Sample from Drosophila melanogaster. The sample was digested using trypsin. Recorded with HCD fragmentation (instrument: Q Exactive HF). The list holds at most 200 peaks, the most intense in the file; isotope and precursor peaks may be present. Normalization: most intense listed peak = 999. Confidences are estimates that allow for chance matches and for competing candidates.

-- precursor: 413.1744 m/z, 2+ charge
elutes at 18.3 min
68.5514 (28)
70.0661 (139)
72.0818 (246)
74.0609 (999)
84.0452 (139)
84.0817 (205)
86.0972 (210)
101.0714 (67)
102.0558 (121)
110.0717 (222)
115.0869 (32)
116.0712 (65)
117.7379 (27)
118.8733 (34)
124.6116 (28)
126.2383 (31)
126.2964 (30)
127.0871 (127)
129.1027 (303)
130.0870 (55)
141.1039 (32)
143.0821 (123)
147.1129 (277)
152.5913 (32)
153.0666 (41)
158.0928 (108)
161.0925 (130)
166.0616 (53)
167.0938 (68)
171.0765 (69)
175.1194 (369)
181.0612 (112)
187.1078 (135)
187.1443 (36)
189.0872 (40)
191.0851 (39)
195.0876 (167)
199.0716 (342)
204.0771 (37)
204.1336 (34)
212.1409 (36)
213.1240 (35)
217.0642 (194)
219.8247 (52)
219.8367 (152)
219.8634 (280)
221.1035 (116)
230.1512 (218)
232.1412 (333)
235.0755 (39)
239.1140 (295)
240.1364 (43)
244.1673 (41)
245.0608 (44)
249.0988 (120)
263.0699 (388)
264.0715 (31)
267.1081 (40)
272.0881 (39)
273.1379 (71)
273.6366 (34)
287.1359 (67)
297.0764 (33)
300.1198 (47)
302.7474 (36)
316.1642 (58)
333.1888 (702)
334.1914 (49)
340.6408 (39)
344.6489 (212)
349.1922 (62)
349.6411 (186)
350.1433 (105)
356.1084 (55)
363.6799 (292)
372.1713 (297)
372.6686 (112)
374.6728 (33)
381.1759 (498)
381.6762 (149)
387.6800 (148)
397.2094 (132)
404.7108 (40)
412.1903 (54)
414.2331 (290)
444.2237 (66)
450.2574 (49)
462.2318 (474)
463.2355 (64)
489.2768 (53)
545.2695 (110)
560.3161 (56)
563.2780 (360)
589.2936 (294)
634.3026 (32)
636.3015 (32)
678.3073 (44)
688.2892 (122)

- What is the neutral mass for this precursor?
  That works out to 824.334 Da: (m/z − 1.00728) × 2.

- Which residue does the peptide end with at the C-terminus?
  Arginine, i.e. R.

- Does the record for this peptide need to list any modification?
  The answer is yes: oxidation on M1.

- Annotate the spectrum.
  74.0609: T immonium
333.1888: y3
381.1759: precursor-CH4SO^2
462.2318: y4
263.0699: b2
175.1194: y1
563.2780: y5
199.0716: b2-CH4SO
232.1412: y2
381.6762: precursor-CH4SO^2 13C
84.0452: E-H2O immonium
102.0558: E immonium
545.2695: y5-H2O
158.0928: y1-NH3
273.1379: y5-H2O^2
444.2237: y4-H2O
463.2355: y4 13C
316.1642: y3-NH3
334.1914: y3 13C
300.1198: b3-CH4SO
245.0608: b2-H2O
678.3073: y6
235.0755: a2
273.6366: y5-H2O^2 13C
264.0715: b2 13C

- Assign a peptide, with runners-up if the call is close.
    M(ox)DTETGR	99%

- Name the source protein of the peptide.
  Bent, isoform F (bt, D1YSG0), residues 3929 to 3935 (shared; other genes: 1).

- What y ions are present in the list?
  y1, y2, y3, y4, y5 and y6.

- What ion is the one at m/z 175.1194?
  The annotation at m/z 175.1194 is y1, which stands for the last residue (R), charge 1+.

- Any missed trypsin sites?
  The peptide contains none.